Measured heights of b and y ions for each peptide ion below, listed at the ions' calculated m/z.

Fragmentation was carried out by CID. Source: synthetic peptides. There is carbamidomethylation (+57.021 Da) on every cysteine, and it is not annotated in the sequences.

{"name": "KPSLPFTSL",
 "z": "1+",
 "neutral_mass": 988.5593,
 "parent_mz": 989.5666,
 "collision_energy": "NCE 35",
 "mz_values": [861.472, 858.472, 771.440, 764.419, 677.387, 670.392, 564.303, 523.324, 467.250, 426.271, 320.182, 313.187],
 "intensity_values": [29, 44, 37, 9, 29, 18, 100, 2, 1, 37, 3, 1],
 "ann": ["y8", "b8", "b7", "y7", "y6", "b6", "y5", "b5", "y4", "b4", "y3", "b3"]}

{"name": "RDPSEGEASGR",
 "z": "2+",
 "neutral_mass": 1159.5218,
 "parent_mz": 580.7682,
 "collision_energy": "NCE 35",
 "mz_values": [1004.428, 986.417, 889.401, 792.348, 771.327, 705.316, 642.284, 576.274, 502.718, 465.202, 456.220, 445.204, 421.686, 396.678, 390.210, 272.135, 175.119],
 "intensity_values": [5, 7, 100, 2, 20, 6, 10, 20, 38, 2, 2, 6, 11, 1, 25, 55, 4],
 "ann": ["y10", "b10", "y9", "y8", "b7", "y7", "b6", "y6", "y10^2", "b9^2", "b4", "y9^2", "b8^2", "y8^2", "y4", "b2", "y1"]}

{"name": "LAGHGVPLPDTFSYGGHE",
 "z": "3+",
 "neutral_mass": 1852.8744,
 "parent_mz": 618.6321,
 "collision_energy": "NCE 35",
 "mz_values": [1109.453, 1058.563, 1012.401, 957.515, 897.374, 853.918, 842.488, 835.384, 796.326, 756.878, 745.436, 738.344, 728.367, 709.833, 660.299, 649.258, 646.835, 632.352, 611.772, 603.319, 562.226, 555.230, 535.299, 529.785, 479.261, 449.190, 436.230, 421.748, 399.162, 398.667, 379.209, 373.221, 342.141, 325.132, 316.679, 285.119, 281.616, 268.153, 242.150, 218.619, 185.128],
 "intensity_values": [11, 3, 6, 5, 11, 19, 1, 3, 26, 4, 100, 4, 18, 6, 19, 65, 25, 8, 13, 60, 97, 93, 41, 50, 9, 25, 5, 14, 30, 3, 4, 21, 10, 3, 7, 6, 4, 3, 1, 1, 3],
 "ann": ["y10", "b11", "y9", "b10", "y8", "b17^2", "b9", "y16^2", "y7", "b15^2", "b8", "y14^2", "b14^2", "y13^2", "y12^2", "y6", "b13^2", "b7", "y11^2", "b12^2", "y5", "y10^2", "b6", "b11^2", "b10^2", "y8^2", "b5", "b9^2", "y4", "y7^2", "b4", "b8^2", "y3", "y6^2", "b7^2", "y2", "y5^2", "b6^2", "b3", "b5^2", "b2"]}

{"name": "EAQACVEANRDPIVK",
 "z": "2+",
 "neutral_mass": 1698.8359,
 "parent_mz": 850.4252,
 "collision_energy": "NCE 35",
 "mz_values": [1570.801, 1553.738, 1499.763, 1454.669, 1371.705, 1341.585, 1300.668, 1244.532, 1140.637, 1129.505, 1041.569, 973.404, 912.526, 859.361, 841.489, 788.324, 785.904, 777.372, 750.385, 727.838, 727.446, 686.356, 671.296, 659.282, 650.838, 622.770, 571.345, 570.822, 565.256, 560.213, 521.288, 456.318, 421.248, 400.183, 359.265, 329.146, 246.181],
 "intensity_values": [1, 7, 1, 11, 2, 1, 3, 100, 6, 4, 7, 1, 6, 1, 27, 2, 9, 4, 3, 6, 6, 2, 3, 1, 1, 1, 2, 1, 1, 2, 1, 48, 1, 1, 1, 1, 2],
 "ann": ["y14", "b14", "y13", "b13", "y12", "b12", "y11", "b11", "y10", "b10", "y9", "b9", "y8", "b8", "y7", "b7", "y14^2", "b14^2", "y13^2", "b13^2", "y6", "y12^2", "b12^2", "b6", "y11^2", "b11^2", "y5", "y10^2", "b10^2", "b5", "y9^2", "y4", "y7^2", "b4", "y3", "b3", "y2"]}

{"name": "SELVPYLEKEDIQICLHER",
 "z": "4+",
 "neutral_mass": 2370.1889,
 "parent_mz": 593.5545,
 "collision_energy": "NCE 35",
 "mz_values": [1544.784, 1188.615, 1183.589, 1068.562, 1059.572, 1034.525, 1021.522, 971.988, 965.995, 955.478, 931.477, 923.462, 909.453, 841.930, 829.438, 827.419, 802.435, 785.388, 772.896, 762.060, 733.033, 719.045, 714.335, 690.019, 689.350, 681.351, 656.819, 652.324, 554.305, 534.785, 530.290, 526.287, 523.928, 480.914, 478.243, 441.220, 438.215, 429.234, 414.213, 395.201, 357.671, 356.859, 330.166, 319.164, 304.162, 276.478, 238.783, 221.114, 217.082, 185.440, 175.119],
 "intensity_values": [1, 1, 1, 1, 1, 1, 1, 25, 1, 1, 1, 2, 1, 2, 1, 3, 1, 3, 1, 8, 1, 5, 4, 1, 1, 100, 3, 2, 2, 7, 1, 1, 1, 1, 2, 2, 1, 16, 2, 1, 1, 1, 28, 1, 1, 1, 1, 1, 41, 2, 1],
 "ann": ["b13", "b10", "y9", "y8", "b9", "b17^2", "y16^2", "y15^2", "b16^2", "y7", "b8", "y14^2", "b15^2", "y13^2", "b14^2", "y6", "b7", "y12^2", "b13^2", "y18^3", "b18^3", "y17^3", "y5", "b17^3", "b6", "y16^3", "y10^2", "b11^2", "y4", "y8^2", "b9^2", "b5", "y12^3", "y11^3", "y7^2", "y3", "y10^3", "b4", "y6^2", "y9^3", "y5^2", "y8^3", "b3", "y7^3", "y2", "y6^3", "y5^3", "y3^2", "b2", "y4^3", "y1"]}

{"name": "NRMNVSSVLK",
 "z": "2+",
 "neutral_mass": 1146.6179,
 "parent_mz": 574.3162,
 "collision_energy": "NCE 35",
 "mz_values": [1033.582, 1001.520, 888.436, 877.481, 789.367, 746.441, 702.335, 632.398, 615.303, 533.329, 517.295, 516.235, 501.263, 446.297, 444.721, 439.244, 402.192, 395.187, 373.724, 359.265, 351.671, 308.155, 271.151, 267.168, 260.197],
 "intensity_values": [1, 25, 28, 6, 9, 3, 6, 3, 7, 14, 10, 10, 9, 10, 7, 100, 2, 3, 4, 4, 2, 1, 4, 1, 9],
 "ann": ["y9", "b9", "b8", "y8", "b7", "y7", "b6", "y6", "b5", "y5", "y9^2", "b4", "b9^2", "y4", "b8^2", "y8^2", "b3", "b7^2", "y7^2", "y3", "b6^2", "b5^2", "b2", "y5^2", "y2"]}

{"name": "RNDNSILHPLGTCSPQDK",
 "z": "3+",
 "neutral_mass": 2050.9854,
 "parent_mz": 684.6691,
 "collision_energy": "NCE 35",
 "mz_values": [1478.717, 1352.663, 1239.579, 1160.617, 1102.520, 1047.533, 1005.467, 953.447, 950.480, 948.449, 895.934, 892.383, 891.428, 835.361, 833.914, 831.904, 813.421, 783.378, 776.893, 739.862, 734.314, 700.337, 620.293, 609.323, 587.253, 580.812, 574.283, 551.763, 524.270, 503.237, 500.221, 487.251, 475.744, 446.695, 418.184, 407.214, 390.198, 386.178, 367.661, 350.672, 294.130, 271.151, 262.140, 244.129],
 "intensity_values": [1, 1, 3, 1, 93, 1, 13, 40, 83, 4, 15, 46, 11, 10, 16, 1, 100, 16, 2, 3, 7, 19, 17, 10, 7, 20, 7, 100, 8, 1, 1, 10, 74, 1, 1, 2, 1, 9, 1, 1, 1, 1, 4, 3],
 "ann": ["b13", "y12", "y11", "b10", "y10", "b9", "y9", "b17^2", "b8", "y17^2", "b16^2", "y8", "y16^2", "y7", "y15^2", "b15^2", "b7", "b14^2", "y14^2", "b13^2", "y6", "b6", "y11^2", "b11^2", "b5", "b10^2", "y5", "y10^2", "b9^2", "y9^2", "b4", "y4", "b8^2", "y8^2", "y7^2", "b7^2", "y3", "b3", "y6^2", "b6^2", "b5^2", "b2", "y2", "y4^2"]}

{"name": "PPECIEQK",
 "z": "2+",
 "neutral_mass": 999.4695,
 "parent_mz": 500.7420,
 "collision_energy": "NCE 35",
 "mz_values": [903.424, 854.371, 806.371, 726.313, 677.329, 597.270, 517.298, 484.186, 452.216, 404.214, 403.689, 339.168, 324.155, 275.171, 259.153, 195.113, 147.113],
 "intensity_values": [43, 21, 10, 96, 9, 16, 3, 7, 100, 4, 1, 1, 6, 21, 2, 2, 3],
 "ann": ["y7", "b7", "y6", "b6", "y5", "b5", "y4", "b4", "y7^2", "y3", "y6^2", "y5^2", "b3", "y2", "y4^2", "b2", "y1"]}

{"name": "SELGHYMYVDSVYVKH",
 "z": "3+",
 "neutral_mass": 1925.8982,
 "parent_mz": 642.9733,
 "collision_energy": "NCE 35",
 "mz_values": [1643.741, 1544.673, 1403.666, 1381.609, 1282.541, 1240.603, 1195.509, 1109.563, 1080.482, 981.413, 946.499, 920.440, 855.919, 847.431, 822.374, 818.350, 799.377, 772.840, 770.866, 732.404, 702.337, 691.308, 687.310, 620.805, 598.258, 555.285, 546.303, 540.745, 524.246, 491.210, 473.753, 424.219, 409.679, 387.187, 383.240, 366.706, 330.166, 323.190, 284.172, 273.655, 217.082],
 "intensity_values": [4, 2, 1, 4, 6, 1, 12, 4, 17, 47, 10, 1, 100, 60, 7, 16, 78, 15, 26, 25, 11, 9, 5, 5, 13, 10, 78, 12, 6, 12, 11, 15, 2, 1, 8, 24, 3, 4, 10, 6, 9],
 "ann": ["b14", "b13", "y11", "b12", "b11", "y10", "b10", "y9", "b9", "b8", "y8", "y15^2", "y14^2", "y7", "b14^2", "b7", "y13^2", "b13^2", "y12^2", "y6", "y11^2", "b12^2", "b6", "y10^2", "b10^2", "y9^2", "y4", "b9^2", "b5", "b8^2", "y8^2", "y7^2", "b7^2", "b4", "y3", "y6^2", "b3", "y5^2", "y2", "y4^2", "b2"]}